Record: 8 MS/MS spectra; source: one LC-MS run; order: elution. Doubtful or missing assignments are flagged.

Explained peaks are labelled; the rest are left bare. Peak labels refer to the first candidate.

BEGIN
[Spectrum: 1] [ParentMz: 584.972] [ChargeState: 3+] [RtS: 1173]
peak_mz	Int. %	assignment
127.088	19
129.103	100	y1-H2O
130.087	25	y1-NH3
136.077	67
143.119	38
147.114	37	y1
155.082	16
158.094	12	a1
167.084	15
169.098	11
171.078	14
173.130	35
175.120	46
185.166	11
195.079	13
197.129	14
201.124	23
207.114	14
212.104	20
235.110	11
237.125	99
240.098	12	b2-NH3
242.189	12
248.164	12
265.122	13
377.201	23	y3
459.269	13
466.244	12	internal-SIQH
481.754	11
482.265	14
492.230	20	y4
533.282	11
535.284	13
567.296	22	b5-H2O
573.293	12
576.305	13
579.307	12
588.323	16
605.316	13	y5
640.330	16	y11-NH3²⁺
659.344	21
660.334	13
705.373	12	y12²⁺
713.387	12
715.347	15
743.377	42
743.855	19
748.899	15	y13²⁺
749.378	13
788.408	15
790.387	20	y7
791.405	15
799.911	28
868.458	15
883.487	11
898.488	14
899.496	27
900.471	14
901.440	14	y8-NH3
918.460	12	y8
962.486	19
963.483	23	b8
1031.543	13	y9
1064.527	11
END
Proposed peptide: (cam)-QASIQHIQNAIDTEK
Posterior probability: 70%
Alternative assignments: nothing close

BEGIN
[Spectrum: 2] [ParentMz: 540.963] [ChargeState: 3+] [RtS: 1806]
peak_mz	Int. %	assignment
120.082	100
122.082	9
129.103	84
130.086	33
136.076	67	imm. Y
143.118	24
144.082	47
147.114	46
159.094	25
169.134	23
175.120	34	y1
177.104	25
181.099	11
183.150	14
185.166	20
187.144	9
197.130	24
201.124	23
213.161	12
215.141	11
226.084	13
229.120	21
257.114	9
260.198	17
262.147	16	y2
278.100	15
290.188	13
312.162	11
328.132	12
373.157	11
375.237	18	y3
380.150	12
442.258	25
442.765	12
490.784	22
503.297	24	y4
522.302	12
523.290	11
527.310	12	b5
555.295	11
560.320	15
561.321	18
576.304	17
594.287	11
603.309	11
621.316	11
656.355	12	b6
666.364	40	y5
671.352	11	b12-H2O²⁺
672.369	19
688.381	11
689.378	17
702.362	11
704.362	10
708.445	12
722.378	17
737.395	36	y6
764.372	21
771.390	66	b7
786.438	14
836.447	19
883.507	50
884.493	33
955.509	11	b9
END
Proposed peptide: KLE(me)AAEDIAYQLSR
Posterior probability: 30%
Alternative assignments: K(me)LEAAEDIAYQLSR - 30%; KLEAAE(me)DIAYQLSR - 20%
The site of the modification is ambiguous.
Protein: Prohibitin 1 (PHB1, P35232); Location: 240-253; Species: Homo sapiens

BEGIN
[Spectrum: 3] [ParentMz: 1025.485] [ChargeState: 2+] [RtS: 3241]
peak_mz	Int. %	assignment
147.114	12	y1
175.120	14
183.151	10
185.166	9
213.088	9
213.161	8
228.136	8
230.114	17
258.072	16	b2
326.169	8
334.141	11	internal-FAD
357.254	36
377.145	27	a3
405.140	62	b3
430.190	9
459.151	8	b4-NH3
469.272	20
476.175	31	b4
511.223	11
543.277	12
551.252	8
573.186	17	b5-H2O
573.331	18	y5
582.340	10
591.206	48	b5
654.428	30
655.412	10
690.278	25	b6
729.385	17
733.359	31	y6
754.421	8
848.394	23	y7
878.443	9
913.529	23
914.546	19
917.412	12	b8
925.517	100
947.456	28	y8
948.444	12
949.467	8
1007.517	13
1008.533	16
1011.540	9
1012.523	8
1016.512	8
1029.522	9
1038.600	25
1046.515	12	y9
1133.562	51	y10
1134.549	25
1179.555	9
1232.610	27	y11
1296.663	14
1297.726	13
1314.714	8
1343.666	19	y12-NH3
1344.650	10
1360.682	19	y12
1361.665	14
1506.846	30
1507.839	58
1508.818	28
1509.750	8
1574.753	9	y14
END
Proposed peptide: (fo)-DNFADVQVSVVDC(cam)PDLTK
Posterior probability: 85%
Alternative assignments: nothing close
Modifications: formylation on the N-terminus and carbamidomethylation on C13; Formula: C87H136N22O33S; Theoretical neutral mass: 2048.9361 Da; Protein: Ester hydrolase C11orf54 (C11orf54, Q9H0W9); Location: 26-43; Species: Homo sapiens

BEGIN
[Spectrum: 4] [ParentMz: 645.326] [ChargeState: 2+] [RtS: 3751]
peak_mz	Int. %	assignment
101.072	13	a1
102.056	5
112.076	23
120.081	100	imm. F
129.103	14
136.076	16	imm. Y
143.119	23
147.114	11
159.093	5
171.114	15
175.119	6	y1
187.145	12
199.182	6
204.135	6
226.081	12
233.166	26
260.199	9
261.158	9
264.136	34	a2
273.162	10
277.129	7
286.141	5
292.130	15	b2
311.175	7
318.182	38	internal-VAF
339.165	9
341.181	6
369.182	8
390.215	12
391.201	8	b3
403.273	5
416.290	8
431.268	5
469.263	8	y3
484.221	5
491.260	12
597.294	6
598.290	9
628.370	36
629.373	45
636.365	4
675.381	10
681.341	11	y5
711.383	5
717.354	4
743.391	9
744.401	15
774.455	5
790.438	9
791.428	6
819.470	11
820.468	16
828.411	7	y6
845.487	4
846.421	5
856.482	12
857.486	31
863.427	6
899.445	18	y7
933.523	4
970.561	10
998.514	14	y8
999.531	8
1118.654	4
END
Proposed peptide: (cam)-AYVAFPDFFR
Posterior probability: 65%
Alternative assignments: nothing close

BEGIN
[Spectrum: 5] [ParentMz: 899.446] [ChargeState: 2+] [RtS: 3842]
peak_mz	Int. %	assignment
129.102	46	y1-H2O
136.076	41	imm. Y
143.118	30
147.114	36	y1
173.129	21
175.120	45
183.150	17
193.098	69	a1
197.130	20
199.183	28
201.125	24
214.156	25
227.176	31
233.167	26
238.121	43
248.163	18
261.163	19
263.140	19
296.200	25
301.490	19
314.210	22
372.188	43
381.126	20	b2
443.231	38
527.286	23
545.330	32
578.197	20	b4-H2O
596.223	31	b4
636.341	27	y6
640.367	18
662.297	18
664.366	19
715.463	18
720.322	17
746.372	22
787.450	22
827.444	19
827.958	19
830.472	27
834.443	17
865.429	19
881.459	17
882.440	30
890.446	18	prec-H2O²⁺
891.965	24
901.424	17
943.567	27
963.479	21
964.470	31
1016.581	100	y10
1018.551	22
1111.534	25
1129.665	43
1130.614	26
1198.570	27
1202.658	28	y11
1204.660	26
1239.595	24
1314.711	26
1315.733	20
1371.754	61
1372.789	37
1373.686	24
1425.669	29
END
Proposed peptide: (cam)-YC(cam)NTWPVAISMLASK
Posterior probability: 40%
Alternative assignments: nothing close

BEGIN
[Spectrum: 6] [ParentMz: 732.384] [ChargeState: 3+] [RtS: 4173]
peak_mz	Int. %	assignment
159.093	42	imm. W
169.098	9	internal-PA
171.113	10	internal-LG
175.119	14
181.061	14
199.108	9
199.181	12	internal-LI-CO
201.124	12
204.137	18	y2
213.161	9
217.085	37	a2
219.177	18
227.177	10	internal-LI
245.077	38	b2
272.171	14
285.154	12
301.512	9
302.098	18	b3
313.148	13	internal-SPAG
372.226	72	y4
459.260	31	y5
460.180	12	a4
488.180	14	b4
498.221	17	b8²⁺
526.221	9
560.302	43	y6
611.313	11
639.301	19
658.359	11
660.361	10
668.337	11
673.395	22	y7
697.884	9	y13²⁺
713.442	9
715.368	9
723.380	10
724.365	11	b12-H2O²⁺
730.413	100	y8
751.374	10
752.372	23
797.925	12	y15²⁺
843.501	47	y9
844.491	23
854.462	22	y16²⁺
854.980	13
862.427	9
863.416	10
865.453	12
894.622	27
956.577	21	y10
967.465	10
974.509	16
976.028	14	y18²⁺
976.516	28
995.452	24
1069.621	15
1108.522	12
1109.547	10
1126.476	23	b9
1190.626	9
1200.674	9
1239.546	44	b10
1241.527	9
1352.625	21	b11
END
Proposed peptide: DEGWLAEH(cam)MLILGITSPAGK
Posterior probability: 70%
Alternative assignments: nothing close

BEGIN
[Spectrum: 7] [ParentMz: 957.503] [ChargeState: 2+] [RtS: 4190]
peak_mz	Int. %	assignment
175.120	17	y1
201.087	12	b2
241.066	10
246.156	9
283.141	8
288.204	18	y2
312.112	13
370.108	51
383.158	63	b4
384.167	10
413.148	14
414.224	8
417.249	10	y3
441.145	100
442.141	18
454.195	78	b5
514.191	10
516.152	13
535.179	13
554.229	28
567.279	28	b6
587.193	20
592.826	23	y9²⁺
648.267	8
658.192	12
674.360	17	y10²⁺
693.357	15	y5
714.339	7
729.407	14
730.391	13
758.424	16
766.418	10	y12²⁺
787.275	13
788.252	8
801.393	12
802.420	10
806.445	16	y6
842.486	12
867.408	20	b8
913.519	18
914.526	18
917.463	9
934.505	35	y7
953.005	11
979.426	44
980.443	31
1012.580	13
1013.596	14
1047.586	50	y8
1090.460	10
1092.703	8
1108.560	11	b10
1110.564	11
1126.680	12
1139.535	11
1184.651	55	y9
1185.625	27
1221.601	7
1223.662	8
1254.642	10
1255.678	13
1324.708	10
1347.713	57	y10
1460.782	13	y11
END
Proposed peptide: EAE(-h2o)AAIYHLQLFEELR
Posterior probability: 75%
Alternative assignments: E(-h2o)AEAAIYHLQLFEELR - 10%
The site of the modification is ambiguous.
Protein: Pyruvate kinase PKM (PKM, P14618); Location: 384-399; Species: Homo sapiens

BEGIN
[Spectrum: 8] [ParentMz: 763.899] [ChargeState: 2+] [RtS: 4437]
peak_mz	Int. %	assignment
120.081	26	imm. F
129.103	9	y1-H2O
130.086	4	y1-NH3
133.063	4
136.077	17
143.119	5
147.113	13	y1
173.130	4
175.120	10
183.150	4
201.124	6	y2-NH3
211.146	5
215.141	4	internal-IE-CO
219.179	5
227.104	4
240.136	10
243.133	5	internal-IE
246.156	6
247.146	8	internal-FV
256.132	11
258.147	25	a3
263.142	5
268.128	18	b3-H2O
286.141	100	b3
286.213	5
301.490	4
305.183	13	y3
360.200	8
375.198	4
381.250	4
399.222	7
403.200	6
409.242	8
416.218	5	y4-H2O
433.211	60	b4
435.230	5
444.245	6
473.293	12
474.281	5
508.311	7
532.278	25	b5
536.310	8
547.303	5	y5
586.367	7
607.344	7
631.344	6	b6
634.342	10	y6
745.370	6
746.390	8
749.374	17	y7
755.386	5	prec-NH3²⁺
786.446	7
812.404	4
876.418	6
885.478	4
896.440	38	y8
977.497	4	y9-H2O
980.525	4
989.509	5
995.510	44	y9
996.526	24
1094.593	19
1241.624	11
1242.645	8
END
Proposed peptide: (fo)-GSIFVVFDSIESAK
Posterior probability: 85%
Alternative assignments: nothing close
Modifications: formylation on the N-terminus; Formula: C70H107N15O23; Theoretical neutral mass: 1525.7664 Da; Protein: Lupus La protein (SSB, P05455); Location: 152-165; Species: Homo sapiens

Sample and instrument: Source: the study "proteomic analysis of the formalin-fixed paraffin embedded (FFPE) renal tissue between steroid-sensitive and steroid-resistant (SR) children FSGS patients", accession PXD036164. Sample origin: Homo sapiens. FFPE sections deparaffinized (xylene, ethanol series), lysed/reduced/alkylated at 99°C, trypsin digested, C18 desalted; EASY-nLC 1200 C18 75 min gradient on Q Exactive HF-X, DDA, HCD. Sample details: material: kidney biopsy, formalin-fixed paraffin-embedded; clinical group: focal segmental glomerulosclerosis (children). Protein digestion was performed with trypsin. Fragmentation was done with HCD.